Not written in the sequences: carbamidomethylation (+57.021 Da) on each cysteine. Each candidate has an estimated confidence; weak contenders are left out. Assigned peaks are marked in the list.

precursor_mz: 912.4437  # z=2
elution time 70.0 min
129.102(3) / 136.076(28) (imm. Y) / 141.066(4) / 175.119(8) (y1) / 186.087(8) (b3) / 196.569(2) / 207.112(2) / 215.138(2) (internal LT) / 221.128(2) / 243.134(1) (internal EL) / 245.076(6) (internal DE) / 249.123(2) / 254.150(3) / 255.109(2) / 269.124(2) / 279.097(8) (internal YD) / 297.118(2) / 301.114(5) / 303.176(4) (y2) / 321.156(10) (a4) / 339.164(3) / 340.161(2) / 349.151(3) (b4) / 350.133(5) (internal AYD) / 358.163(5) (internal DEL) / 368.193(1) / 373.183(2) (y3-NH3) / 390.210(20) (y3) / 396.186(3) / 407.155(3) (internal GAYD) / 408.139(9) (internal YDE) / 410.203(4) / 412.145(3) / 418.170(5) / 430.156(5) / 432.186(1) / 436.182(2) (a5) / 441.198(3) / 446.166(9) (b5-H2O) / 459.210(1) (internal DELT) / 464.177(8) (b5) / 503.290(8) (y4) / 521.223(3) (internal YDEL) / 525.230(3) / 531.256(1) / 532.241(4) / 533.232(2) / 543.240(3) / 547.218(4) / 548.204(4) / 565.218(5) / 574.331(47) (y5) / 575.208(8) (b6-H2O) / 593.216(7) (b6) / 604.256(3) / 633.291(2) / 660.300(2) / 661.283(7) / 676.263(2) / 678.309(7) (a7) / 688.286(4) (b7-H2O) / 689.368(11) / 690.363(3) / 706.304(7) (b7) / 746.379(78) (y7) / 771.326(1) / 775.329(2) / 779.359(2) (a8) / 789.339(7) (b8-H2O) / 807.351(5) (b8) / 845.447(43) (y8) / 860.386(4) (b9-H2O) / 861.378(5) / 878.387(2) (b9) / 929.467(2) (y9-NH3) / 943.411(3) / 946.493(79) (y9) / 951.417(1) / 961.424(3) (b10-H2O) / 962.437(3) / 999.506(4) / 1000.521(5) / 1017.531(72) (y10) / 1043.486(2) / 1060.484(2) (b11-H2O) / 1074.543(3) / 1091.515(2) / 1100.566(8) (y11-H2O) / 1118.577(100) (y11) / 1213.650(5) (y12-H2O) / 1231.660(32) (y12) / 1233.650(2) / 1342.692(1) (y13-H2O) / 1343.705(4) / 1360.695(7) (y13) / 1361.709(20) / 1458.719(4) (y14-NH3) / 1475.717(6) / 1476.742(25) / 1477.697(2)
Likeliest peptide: GGAYDELTATVGDALSQR
Assignment confidence: very strong
Modifications: none
Precursor mass error: +1.7 ppm
Explained intensity: 77%
Measured neutral mass: 1822.873 Da

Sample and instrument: The sample is from Sordaria macrospora. Sample details: strain: R19027 (wild type); genotype: wild type; genome: PRJNA391581; material: mycelium; time: 7 days; medium: BMM liquid medium; method: trypsin digestion, pH 8. Digestion enzyme: trypsin.